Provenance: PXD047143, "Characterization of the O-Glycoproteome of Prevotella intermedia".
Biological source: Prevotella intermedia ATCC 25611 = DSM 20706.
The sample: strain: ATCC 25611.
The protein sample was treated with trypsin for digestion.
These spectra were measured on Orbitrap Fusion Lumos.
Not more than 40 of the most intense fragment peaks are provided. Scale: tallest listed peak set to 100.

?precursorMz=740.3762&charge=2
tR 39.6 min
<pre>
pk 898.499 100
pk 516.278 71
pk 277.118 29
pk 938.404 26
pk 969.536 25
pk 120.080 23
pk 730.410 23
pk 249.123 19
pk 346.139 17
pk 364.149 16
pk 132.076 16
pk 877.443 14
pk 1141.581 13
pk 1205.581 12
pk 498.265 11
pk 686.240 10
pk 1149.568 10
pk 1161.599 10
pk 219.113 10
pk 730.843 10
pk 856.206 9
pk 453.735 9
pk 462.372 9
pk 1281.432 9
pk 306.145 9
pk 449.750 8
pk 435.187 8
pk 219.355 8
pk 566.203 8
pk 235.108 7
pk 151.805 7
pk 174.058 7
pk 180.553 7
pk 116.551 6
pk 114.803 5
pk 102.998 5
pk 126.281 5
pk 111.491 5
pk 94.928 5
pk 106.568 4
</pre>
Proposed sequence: FESFAPATLPNTGK (very likely, 90%)
Calculated monoisotopic mass: 1478.7405 Da
Precursor error: -1.8 ppm
Explained intensity: 62%
Observed mass: 1478.738 Da
Stretches of unproven order: F1-E2, P6-A7, T8-L9, P10-K14
Peak labels:
<pre>
pk 898.499 100 = y9
pk 516.278 71 = y5
pk 277.118 29 = b2
pk 938.404 26 = unassigned
pk 969.536 25 = y10
pk 120.080 23 = F immonium
pk 730.410 23 = y7
pk 249.123 19 = a2
pk 346.139 17 = b3-H2O
pk 364.149 16 = b3
pk 132.076 16 = unassigned
pk 877.443 14 = unassigned
pk 1141.581 13 = unassigned
pk 1205.581 12 = unassigned
pk 498.265 11 = y5-H2O
pk 686.240 10 = unassigned
pk 1149.568 10 = unassigned
pk 1161.599 10 = unassigned
pk 219.113 10 = int FA
pk 730.843 10 = unassigned
pk 856.206 9 = unassigned
pk 453.735 9 = unassigned
pk 462.372 9 = unassigned
pk 1281.432 9 = unassigned
pk 306.145 9 = int SFA
pk 449.750 8 = y9 2+
pk 435.187 8 = int ESFA
pk 219.355 8 = unassigned
pk 566.203 8 = unassigned
pk 235.108 7 = int SF
pk 151.805 7 = unassigned
pk 174.058 7 = unassigned
pk 180.553 7 = unassigned
pk 116.551 6 = unassigned
pk 114.803 5 = unassigned
pk 102.998 5 = unassigned
pk 126.281 5 = unassigned
pk 111.491 5 = unassigned
pk 94.928 5 = unassigned
pk 106.568 4 = unassigned
</pre>